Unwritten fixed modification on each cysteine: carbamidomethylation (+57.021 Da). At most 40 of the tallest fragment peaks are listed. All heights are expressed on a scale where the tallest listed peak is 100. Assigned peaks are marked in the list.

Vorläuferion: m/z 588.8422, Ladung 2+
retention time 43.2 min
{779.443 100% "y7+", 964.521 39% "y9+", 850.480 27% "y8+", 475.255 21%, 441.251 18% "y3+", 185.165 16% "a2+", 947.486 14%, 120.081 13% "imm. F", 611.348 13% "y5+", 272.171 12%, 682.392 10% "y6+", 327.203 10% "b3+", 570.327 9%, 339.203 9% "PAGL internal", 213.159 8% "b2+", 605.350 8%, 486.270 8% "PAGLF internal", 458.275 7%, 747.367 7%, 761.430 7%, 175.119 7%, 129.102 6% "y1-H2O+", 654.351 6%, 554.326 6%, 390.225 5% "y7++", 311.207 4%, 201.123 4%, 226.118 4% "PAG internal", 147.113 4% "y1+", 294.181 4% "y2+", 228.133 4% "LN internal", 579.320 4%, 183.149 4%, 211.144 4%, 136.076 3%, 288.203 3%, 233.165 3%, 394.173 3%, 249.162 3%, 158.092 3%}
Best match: VLNAPAGLFFK, confident, 99%
Elemental formula: C58H89N13O13 | Matched intensity: 67% | Cleavages seen: 8 of 10 | Measured neutral mass: 1175.670 Da

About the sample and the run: Sampled organism(s): Polytomella sp. SAG 198.80. Proteins were digested with trypsin. Instrument for these spectra: Q Exactive HF.